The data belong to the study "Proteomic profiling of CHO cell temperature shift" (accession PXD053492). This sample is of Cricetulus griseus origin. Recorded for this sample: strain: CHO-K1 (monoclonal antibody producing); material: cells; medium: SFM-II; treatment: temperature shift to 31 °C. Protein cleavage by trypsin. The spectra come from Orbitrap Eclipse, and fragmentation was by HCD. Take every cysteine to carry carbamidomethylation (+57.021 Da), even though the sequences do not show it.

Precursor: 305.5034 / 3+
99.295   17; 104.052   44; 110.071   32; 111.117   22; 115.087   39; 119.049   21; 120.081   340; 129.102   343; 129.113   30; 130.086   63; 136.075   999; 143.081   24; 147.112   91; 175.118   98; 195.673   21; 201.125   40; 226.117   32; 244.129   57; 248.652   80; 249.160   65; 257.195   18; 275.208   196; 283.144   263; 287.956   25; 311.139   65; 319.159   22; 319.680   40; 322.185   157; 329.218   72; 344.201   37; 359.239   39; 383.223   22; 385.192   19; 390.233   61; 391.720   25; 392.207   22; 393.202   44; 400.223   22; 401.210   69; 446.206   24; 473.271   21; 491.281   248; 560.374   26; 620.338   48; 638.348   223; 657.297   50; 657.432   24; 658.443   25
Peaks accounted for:
y1	147.112
y2	275.208
y3	390.233
y4	491.281
y5	638.348
y5^2+	319.680
y6^2+	401.210
y1-18	129.102
y1-17	130.086
y2-18	257.195
y4-18	473.271
y5-18	620.338
y6-18^2+	392.207
a2	249.160
internal DK	244.129
internal YF-28	283.144
internal YF	311.139
imm(F)	120.081
imm(Y)	136.075
Ranking: {"IYFTDKK": "confident, 99%"}
Molecular formula: C44H67N9O12
Bonds covered: 6 of 6
Neutral mass: 913.488 Da
Order not shown by the fragments: none